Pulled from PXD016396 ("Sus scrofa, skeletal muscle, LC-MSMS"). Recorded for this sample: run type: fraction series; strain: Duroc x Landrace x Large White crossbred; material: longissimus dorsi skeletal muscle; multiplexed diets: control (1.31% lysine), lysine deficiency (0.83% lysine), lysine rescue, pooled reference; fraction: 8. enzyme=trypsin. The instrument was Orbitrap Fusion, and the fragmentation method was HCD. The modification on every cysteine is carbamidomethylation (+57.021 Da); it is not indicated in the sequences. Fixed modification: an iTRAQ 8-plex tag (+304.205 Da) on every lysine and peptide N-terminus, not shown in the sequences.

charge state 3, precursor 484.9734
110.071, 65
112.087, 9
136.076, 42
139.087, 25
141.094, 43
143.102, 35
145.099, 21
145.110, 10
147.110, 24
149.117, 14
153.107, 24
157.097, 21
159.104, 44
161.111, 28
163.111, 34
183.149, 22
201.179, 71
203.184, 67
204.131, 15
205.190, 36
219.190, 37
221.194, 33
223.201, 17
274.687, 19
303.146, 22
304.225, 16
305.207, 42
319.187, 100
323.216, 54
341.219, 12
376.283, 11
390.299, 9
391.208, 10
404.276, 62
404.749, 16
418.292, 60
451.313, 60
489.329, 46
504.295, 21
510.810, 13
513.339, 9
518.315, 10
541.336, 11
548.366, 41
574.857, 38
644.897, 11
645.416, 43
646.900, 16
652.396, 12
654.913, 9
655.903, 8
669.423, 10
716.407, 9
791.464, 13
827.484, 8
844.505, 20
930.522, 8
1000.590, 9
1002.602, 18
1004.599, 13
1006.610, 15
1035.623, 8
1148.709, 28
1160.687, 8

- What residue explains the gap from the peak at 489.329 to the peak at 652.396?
  Peak-to-peak difference 163.067; matches tyrosine (Y), residue mass 163.063.

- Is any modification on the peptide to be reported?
  Negative.

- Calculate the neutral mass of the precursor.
  With 1.00728 as the proton mass, (m/z − 1.00728) × 3 = 1451.898 Da.

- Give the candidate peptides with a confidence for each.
  LAYRPPK, 99%

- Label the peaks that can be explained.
  y1+: 451.313
y2+: 548.366
y2++: 274.687
y3+: 645.416
y3++: 323.216
y6+: 1035.623
y6++: 518.315
b1+: 418.292
b2+: 489.329
b3+: 652.396
b4++: 404.749
b6+: 1002.602
b4-NH3+: 791.464
a1+: 390.299
internal AYR: 391.208
Imm-R-NH3: 112.087
Imm-Y: 136.076

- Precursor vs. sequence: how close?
  Calculation gives m/z 484.9764, hence an error of -6.2 ppm.

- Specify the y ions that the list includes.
  y1, y2, y3 and y6.

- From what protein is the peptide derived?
  Cytochrome c1, heme protein, mitochondrial (CYC1, A0A287AZF9), residues 320 to 326 (shared; other genes: 2).